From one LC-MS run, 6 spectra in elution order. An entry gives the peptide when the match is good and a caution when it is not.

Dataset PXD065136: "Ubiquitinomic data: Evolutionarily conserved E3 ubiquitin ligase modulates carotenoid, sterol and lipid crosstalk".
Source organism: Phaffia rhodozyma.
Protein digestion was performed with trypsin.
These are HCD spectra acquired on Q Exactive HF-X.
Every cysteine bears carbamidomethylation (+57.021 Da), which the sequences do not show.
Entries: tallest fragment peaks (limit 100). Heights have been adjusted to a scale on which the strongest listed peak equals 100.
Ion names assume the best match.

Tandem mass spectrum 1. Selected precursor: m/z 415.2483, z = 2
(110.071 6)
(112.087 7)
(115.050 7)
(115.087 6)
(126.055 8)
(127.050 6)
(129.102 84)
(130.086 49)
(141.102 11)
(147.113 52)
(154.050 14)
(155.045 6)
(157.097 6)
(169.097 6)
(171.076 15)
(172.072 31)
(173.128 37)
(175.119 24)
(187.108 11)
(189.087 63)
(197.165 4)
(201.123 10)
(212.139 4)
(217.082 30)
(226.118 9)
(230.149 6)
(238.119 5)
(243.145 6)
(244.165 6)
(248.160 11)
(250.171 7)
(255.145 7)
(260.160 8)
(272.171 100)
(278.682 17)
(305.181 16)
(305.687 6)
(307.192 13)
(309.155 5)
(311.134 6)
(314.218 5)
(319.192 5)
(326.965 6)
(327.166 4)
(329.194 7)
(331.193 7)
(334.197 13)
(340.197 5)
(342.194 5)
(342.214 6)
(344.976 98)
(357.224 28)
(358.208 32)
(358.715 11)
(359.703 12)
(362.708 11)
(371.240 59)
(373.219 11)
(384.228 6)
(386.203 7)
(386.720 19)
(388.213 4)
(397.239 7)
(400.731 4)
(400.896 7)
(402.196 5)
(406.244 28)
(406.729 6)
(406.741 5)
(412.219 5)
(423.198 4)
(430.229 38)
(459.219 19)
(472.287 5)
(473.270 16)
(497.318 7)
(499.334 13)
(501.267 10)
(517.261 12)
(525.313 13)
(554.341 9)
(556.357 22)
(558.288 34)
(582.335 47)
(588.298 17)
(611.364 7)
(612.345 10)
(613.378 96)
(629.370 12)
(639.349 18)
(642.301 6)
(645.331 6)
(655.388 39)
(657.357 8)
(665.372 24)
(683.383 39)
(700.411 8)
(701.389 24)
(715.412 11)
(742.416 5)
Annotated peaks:
immonium R-NH3	112.087
y1-H2O+	129.102
y1-NH3+	130.086
y1+	147.113
a2+	173.128
b2+	201.123
int. PAG	226.118
y2-H2O+	230.149
y2+	248.160
y3+	305.181
int. PAGT	327.166
b3-NH3+	340.197
b7++	342.194
b3+	357.224
y4-H2O+	358.208
precursor-H2O++	406.244
y5+	473.270
a5+	497.318
b5+	525.313
a6+	554.341
b6+	582.335
y6-H2O+	611.364
y6-NH3+	612.345
y6+	629.370
a7+	655.388
b7-H2O+	665.372
b7+	683.383
Candidate: SLRPAGTK (prob. 98%)
Precursor mass error: +0.4 ppm | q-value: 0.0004

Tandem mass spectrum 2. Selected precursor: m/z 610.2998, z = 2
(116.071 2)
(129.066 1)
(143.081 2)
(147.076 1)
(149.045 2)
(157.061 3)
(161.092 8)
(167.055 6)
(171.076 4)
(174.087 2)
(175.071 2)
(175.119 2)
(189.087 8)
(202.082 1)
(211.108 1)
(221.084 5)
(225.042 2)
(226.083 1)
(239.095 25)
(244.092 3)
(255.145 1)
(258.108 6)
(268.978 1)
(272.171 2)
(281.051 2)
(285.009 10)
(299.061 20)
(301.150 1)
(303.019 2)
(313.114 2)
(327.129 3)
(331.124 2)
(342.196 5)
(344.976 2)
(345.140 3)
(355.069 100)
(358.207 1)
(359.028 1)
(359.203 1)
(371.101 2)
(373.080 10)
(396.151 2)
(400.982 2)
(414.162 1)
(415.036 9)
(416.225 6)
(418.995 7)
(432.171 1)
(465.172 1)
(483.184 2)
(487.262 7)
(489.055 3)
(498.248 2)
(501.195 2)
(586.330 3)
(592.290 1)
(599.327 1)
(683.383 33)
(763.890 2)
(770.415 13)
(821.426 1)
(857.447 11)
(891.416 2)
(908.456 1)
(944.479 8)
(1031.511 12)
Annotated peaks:
a2+	161.092
b2-H2O+	171.076
y1+	175.119
b2+	189.087
y2-NH3+	255.145
b3-H2O+	258.108
y2+	272.171
y7++	342.196
b4-H2O+	345.140
y3+	359.203
y4+	416.225
b5-H2O+	432.171
y5+	487.262
y6+	586.330
y7+	683.383
y8+	770.415
y9+	857.447
y10+	944.479
y11+	1031.511
Candidate: TSSSSSPVAGSPR (prob. 99%)
Precursor mass error: +0.8 ppm | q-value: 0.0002

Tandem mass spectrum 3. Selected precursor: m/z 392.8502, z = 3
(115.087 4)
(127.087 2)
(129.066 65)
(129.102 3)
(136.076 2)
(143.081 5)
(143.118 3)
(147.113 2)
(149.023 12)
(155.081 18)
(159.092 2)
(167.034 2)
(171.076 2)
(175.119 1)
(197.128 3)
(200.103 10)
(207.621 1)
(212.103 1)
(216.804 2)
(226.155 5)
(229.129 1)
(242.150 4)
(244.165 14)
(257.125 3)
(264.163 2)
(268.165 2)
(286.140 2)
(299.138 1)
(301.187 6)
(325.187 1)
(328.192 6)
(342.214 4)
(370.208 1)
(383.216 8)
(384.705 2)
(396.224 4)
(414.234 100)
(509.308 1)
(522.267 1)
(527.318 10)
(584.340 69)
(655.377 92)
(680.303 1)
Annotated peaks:
immonium Y	136.076
a2+	143.118
y1+	175.119
y3+	383.216
y5+	680.303
Candidate: GLYYCHAHR (prob. 55%); else anything else (prob. 45%)

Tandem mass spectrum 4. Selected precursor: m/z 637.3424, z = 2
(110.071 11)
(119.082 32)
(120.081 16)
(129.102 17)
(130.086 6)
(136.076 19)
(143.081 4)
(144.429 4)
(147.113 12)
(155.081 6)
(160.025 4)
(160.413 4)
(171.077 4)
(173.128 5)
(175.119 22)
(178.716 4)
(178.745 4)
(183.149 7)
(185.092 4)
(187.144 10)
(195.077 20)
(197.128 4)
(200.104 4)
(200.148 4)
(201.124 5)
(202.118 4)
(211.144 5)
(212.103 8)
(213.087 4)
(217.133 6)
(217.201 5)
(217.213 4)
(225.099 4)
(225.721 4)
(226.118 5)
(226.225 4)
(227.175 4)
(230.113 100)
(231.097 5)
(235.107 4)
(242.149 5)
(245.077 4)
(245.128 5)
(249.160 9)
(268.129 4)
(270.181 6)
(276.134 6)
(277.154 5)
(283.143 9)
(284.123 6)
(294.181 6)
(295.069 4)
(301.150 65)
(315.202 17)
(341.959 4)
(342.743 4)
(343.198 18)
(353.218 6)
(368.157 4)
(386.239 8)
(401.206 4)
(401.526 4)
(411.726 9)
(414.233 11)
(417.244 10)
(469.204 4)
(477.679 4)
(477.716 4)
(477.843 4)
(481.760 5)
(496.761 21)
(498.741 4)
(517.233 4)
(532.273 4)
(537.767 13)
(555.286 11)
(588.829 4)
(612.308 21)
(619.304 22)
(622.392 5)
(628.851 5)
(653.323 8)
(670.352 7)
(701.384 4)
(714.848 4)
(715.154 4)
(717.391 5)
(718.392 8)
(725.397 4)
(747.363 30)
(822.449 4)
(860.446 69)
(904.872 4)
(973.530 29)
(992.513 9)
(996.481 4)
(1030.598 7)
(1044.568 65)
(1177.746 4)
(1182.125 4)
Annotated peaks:
y1+	175.119
int. QA	200.104
a2+	202.118
b2-H2O+	212.103
b2-NH3+	213.087
int. IL	227.175
b2+	230.113
int. LQ	242.149
b3-H2O+	283.143
b3-NH3+	284.123
b3+	301.150
a4+	386.239
b4+	414.233
y3+	417.244
y4+	532.273
y5+	619.304
y6+	747.363
y7+	860.446
y8+	973.530
y9+	1044.568
Candidate: TQAILQSDLER (prob. 99%)
Precursor mass error: +2.2 ppm | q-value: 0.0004

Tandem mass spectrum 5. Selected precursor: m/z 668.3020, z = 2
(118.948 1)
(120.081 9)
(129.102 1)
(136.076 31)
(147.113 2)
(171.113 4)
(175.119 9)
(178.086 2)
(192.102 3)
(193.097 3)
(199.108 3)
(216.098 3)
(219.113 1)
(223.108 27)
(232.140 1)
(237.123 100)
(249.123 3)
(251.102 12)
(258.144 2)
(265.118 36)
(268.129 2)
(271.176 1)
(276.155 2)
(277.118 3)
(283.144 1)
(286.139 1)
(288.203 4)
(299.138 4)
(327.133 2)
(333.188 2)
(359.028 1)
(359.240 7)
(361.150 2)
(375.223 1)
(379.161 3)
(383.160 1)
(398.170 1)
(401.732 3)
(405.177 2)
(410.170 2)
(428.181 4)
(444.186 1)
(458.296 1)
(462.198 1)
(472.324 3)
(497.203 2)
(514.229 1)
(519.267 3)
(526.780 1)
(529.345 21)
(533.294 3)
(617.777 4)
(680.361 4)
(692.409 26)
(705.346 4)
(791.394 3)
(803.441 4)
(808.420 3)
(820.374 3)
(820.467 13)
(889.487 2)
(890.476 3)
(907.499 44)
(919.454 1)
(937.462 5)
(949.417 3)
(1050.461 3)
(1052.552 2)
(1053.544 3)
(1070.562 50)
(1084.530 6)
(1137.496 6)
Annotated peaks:
a2+	171.113
y1+	175.119
b2+	199.108
y2+	232.140
a3+	258.144
b3-H2O+	268.129
b3+	286.139
y3+	333.188
y4+	519.267
y10++	617.777
y5+	705.346
y6+	820.374
y7+	949.417
y8+	1050.461
y9+	1137.496
Candidate: TPSTEDWWTGR (prob. 90%)
Precursor mass error: +0.2 ppm | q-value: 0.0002
Likely interfering peptide: SYFEQFGTVEK (2+, m/z 667.82): y1+ 147.113, b2+ 251.102, y2+ 276.155, y3+ 375.223, b3+ 398.170, y5+ 533.294, y6+ 680.361, y7+ 808.420, y8+ 937.462, y9+ 1084.530

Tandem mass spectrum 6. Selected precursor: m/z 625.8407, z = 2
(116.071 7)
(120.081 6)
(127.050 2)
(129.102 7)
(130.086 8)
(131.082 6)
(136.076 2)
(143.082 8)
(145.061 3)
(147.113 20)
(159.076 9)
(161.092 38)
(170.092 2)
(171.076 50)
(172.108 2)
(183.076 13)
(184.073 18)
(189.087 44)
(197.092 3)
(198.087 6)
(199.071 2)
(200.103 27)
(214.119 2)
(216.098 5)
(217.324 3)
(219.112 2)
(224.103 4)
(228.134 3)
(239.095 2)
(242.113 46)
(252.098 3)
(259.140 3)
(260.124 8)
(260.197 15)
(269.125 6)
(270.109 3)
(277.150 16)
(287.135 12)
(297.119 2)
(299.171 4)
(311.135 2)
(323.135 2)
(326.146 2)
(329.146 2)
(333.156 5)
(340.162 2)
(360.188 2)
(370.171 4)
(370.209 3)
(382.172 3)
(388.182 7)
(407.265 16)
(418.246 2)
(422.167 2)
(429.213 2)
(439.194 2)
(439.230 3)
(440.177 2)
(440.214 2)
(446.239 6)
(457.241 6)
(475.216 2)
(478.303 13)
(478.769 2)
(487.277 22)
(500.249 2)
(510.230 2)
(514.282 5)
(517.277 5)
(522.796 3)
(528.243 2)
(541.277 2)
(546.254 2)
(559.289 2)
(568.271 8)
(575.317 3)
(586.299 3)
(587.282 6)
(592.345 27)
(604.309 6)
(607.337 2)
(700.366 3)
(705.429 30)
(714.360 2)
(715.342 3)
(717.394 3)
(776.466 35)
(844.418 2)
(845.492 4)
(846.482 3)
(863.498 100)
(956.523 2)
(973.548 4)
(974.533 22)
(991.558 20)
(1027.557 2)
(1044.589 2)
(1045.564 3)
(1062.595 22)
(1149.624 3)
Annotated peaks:
immonium F	120.081
y1-H2O+	129.102
y1-NH3+	130.086
int. SA-CO	131.082
y1+	147.113
int. SA	159.076
a2+	161.092
b2-H2O+	171.076
int. AQ-CO	172.108
b2+	189.087
int. QS-H2O	198.087
int. AQ	200.103
int. QS	216.098
int. AF	219.112
int. LN	228.134
b3-H2O+	242.113
b3+	260.124
y2+	260.197
int. SAQ-H2O	269.125
int. SAQ	287.135
int. ALN	299.171
int. NAF	333.156
a4+	360.188
b4-H2O+	370.171
int. ALNA	370.209
b4+	388.182
y3+	407.265
int. LNAF	446.239
b5+	475.216
y4+	478.303
y9-H2O++	487.277
y10-H2O++	522.796
b6-H2O+	528.243
b6+	546.254
y11++	575.317
y5+	592.345
y6+	705.429
y7+	776.466
b9+	844.418
y8-H2O+	845.492
y8+	863.498
y9-H2O+	973.548
y9-NH3+	974.533
y9+	991.558
y10-H2O+	1044.589
y10-NH3+	1045.564
y10+	1062.595
y11+	1149.624
Candidate: TSAQSALNAFIK (prob. 99%)
Precursor mass error: +0.2 ppm | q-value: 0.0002